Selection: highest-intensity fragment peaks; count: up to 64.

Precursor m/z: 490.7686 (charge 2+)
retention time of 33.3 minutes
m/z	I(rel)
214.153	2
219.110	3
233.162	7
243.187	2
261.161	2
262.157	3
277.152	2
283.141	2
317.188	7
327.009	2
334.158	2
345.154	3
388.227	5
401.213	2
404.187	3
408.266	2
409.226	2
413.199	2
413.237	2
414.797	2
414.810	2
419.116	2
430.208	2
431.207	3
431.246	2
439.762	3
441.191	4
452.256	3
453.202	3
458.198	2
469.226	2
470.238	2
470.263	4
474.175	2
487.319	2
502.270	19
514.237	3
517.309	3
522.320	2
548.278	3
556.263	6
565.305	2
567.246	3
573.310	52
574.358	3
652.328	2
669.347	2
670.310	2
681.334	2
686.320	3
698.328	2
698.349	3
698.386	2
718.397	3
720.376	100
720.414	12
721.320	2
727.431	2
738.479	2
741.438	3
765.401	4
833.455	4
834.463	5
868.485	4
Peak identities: y7+ = 720.38, y6+ = 573.31, y5+ = 502.27, a2+ = 233.16, y3+ = 317.19, y4+ = 388.23, y8+ = 833.46, FA internal = 219.11, FANA internal = 404.19, b2+ = 261.16
Suggested sequence: FLFANAAAR (0.99)
Modifications: none
Elemental formula: C46H69N13O11
Calculated monoisotopic mass: 979.5240 Da
Precursor error: -1.3 ppm
Bonds covered: 6 of 8
Measured neutral mass: 979.523 Da
Residues the ladder does not order: A7-R9

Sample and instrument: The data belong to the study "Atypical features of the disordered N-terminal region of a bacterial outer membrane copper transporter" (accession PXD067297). organism=Caulobacter vibrioides NA1000. The sample: strain: NA1000; medium: PYE. Peptides were produced with trypsin as the protease. Instrument for these spectra: timsTOF Pro.